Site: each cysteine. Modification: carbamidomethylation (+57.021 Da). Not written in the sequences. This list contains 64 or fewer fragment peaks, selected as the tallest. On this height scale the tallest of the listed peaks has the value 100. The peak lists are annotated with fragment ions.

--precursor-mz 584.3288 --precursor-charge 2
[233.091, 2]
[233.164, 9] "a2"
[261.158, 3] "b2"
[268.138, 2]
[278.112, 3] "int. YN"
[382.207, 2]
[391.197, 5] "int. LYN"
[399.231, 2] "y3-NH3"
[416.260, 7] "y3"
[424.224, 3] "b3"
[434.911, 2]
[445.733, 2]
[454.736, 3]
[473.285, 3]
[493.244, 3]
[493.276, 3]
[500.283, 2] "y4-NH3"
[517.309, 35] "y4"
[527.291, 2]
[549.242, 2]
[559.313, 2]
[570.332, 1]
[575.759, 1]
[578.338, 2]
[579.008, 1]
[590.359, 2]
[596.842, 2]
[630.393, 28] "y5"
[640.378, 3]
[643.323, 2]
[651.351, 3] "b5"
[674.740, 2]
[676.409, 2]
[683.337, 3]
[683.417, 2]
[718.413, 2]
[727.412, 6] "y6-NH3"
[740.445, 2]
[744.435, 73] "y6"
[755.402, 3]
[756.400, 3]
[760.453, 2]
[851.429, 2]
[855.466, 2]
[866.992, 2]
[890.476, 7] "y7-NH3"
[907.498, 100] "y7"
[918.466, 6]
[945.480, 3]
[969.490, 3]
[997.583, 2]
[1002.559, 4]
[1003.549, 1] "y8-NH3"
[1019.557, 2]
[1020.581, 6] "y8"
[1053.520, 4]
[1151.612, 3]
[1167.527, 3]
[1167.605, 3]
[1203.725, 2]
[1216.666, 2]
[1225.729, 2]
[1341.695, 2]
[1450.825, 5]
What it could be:
1. FLYNLTLQR 99%
Chemical formula: C55H86N14O14
Mass error: -1.5 ppm
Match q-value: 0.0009
Neutral mass: 1166.643 Da
Order not shown by the fragments: L7-R9

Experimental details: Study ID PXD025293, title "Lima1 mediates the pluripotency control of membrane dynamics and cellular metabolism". The sample comes from Mus musculus. Recorded for this sample: treatment: proximity-dependent biotinylation of Lima1 interactors; extract: anti-biotin antibody enrichment of biotinylated peptides. Proteins were proteolysed with trypsin. Spectra from timsTOF Pro. Fragment peaks have been charge-reduced to 1+ wherever their charge could be determined.